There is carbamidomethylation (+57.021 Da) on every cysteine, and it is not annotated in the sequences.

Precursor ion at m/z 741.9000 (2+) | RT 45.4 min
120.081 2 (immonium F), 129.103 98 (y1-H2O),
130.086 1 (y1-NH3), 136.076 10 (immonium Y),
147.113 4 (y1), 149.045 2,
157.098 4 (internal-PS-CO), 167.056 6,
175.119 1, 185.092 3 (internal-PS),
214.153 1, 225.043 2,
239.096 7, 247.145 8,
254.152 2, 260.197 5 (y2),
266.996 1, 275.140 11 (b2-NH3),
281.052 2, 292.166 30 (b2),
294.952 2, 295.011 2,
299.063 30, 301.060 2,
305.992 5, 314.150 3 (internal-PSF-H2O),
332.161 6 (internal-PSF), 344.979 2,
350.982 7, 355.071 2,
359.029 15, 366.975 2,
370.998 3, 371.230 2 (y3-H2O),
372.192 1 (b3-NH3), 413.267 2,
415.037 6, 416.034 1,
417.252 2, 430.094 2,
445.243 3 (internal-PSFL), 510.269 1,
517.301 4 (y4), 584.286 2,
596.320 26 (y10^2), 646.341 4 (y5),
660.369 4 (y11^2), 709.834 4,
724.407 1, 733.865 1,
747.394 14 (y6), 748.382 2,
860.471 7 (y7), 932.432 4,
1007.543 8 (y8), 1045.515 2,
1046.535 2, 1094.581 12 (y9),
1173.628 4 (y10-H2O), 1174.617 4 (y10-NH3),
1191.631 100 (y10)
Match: YKPSFLTEQELK
Match confidence: 0.99
Elemental formula: C69H107N15O21; Share of listed intensity explained: 73%; Backbone bonds with an ion: 10 of 11; Protein: Aryl hydrocarbon receptor nuclear translocator 2 (ARNT2, Q9HBZ2); Position in protein: 128-139; Neutral mass: 1481.785 Da

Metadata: The sample under study is from Homo sapiens. The data were collected using HCD fragmentation.